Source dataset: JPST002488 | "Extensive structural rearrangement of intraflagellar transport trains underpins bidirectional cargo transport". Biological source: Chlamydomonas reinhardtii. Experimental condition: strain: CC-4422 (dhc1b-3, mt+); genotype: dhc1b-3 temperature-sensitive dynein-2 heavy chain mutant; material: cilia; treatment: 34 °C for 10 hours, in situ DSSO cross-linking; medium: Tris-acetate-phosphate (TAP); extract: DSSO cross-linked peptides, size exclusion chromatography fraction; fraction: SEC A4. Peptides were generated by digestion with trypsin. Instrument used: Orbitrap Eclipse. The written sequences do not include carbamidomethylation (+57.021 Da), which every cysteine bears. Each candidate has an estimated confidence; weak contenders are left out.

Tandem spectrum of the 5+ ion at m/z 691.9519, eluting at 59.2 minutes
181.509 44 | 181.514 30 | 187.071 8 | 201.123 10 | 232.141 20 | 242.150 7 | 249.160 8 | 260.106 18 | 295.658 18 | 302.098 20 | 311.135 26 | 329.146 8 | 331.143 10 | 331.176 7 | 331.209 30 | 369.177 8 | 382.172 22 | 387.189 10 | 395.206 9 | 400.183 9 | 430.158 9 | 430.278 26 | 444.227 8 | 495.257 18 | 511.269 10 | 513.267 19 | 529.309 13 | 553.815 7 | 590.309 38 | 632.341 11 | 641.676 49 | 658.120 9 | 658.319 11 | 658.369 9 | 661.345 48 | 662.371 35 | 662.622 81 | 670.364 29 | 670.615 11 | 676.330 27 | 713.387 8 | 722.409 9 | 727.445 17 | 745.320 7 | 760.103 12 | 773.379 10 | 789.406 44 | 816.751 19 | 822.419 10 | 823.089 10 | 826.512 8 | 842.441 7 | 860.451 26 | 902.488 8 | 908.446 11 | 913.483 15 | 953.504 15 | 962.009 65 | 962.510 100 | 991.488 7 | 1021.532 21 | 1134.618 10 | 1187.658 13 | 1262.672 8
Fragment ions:
| m/z | ion |
|---|---|
| 232.141 | y2 |
| 331.209 | y3 |
| 430.278 | y4 |
| 590.309 | y5 |
| 295.658 | y5^2 |
| 661.345 | y6 |
| 331.176 | y6^2 |
| 395.206 | y7^2 |
| 902.488 | y8 |
| 1187.658 | y11 |
| 713.387 | y13^2 |
| 913.483 | y17^2 |
| 962.009 | y18^2 |
| 641.676 | y18^3 |
| 822.419 | y23^3 |
| 329.146 | b3 |
| 400.183 | b4 |
| 513.267 | b5 |
| 676.330 | b6 |
| 860.451 | b8 |
| 991.488 | b9 |
| 953.504 | y18-17^2 |
| 311.135 | b3-18 |
| 382.172 | b4-18 |
| 495.257 | b5-18 |
| 658.319 | b6-18 |
| 842.441 | b8-18 |
| 187.071 | int(AD) |
| 201.123 | int(SL) |
| 242.150 | int(IQ) |
| 260.106 | int(MQ) |
| 302.098 | int(ADD) |
| 331.143 | int(AMQ) |
| 430.158 | int(QADD) |
| 444.227 | int(IAMQ) |
| 962.510 | y18^2 isotope |
Best candidate: EAQALYIAMQADDIPASLETHTALIQACVVGR (confident)
Modified residues: only the fixed ones | Precursor error: +0.2 ppm | Matched intensity: 60% | Backbone bonds with an ion: 17 of 31 | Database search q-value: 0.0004 | Organism: Chlamydomonas reinhardtii | Precursor neutral mass: 3454.723 Da